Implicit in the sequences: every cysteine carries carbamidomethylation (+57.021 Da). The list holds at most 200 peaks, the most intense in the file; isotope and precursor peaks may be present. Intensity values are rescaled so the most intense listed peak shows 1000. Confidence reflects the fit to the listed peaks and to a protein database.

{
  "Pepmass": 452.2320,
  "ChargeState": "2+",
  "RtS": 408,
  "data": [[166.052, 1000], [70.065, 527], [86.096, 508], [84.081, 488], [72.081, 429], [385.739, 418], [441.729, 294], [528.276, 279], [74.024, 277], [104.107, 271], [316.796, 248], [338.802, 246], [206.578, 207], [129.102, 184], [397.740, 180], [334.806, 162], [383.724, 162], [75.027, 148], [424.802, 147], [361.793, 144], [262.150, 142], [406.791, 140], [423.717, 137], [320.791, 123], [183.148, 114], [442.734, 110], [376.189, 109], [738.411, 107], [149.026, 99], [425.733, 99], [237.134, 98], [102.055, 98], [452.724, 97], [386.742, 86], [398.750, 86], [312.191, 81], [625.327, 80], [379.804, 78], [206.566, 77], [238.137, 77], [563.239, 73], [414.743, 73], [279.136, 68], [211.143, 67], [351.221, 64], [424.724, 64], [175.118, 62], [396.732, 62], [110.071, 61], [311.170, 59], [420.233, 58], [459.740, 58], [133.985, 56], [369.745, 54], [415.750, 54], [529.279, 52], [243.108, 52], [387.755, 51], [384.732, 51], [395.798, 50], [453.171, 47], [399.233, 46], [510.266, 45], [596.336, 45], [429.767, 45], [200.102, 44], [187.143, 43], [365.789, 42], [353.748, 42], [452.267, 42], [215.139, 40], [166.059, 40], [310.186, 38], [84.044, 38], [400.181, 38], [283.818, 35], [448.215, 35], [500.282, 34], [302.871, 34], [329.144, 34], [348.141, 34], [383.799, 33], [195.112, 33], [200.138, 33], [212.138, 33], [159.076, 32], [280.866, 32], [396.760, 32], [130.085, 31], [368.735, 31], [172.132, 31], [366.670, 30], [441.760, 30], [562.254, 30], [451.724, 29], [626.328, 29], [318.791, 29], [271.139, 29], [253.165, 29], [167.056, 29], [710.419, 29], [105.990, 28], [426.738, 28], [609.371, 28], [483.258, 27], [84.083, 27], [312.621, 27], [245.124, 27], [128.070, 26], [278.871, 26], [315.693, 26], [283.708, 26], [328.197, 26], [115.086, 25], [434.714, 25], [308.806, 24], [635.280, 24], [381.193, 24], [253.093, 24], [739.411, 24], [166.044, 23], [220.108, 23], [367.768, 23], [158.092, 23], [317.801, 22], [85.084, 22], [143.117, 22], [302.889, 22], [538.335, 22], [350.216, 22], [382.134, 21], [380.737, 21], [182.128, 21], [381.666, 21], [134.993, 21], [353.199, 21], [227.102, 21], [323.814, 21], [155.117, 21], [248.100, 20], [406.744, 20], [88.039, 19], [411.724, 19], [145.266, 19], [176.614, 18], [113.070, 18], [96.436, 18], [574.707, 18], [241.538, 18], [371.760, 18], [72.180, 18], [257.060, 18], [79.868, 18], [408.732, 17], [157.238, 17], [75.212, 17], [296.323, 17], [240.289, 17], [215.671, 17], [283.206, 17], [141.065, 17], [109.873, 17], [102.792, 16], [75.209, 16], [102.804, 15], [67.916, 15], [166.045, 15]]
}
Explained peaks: 166.052: y1 +M[Oxidation], 279.136: y2 +I, 376.189: y3 +P, 200.138: b2 +KA, 328.197: b3 +Q, 399.233: b4 +A, 528.276: b5 +Q[Deamidated], 625.327: b6 +P, 738.411: b7 +I, 102.055: y1-CH4SO, 215.139: y2-CH4SO, 312.191: y3-CH4SO, 182.128: b2-H2O, 310.186: b3-H2O, 311.170: b3-NH3, 510.266: b5-H2O, 500.282: a5, 710.419: a7, 420.233: precursor-CH4SO 2+, 271.139: internal AQA, 329.144: internal QAQ[Deamidated], 400.181: internal AQAQ[Deamidated], 70.065: Imm-P, 84.044: Imm-Q-NH3, 84.081: Imm-K-NH3, 86.096: Imm-L/I, 85.084: Imm-K-NH3 isotope, 167.056: y1 isotope, 529.279: b5 isotope, 626.328: b6 isotope, 739.411: b7 isotope
Candidates:
1. KAQAQ[Deamidated]PIM[Oxidation] [confident]
PTMs: deamidation on Q5 and oxidation on M8 | Monoisotopic mass: 902.4532 Da | Precursor error: -4.1 ppm | Explained intensity: 33% | Bond coverage: 6 of 7 | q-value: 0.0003 | Protein: ATP synthase peripheral stalk subunit b, mitochondrial (Atp5pb, Q9CQQ7) | Position in protein: 249-256 | Protein's organism: Mus musculus | Observed mass: 902.449 Da | Order not shown by the fragments: K1-A2

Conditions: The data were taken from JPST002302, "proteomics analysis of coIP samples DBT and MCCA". In terms of species, the sample is from Mus musculus. Sample details: treatment: anti-DBT antibody pull-down. Protein cleavage by trypsin. Spectra were acquired by HCD fragmentation; the instrument was Q Exactive.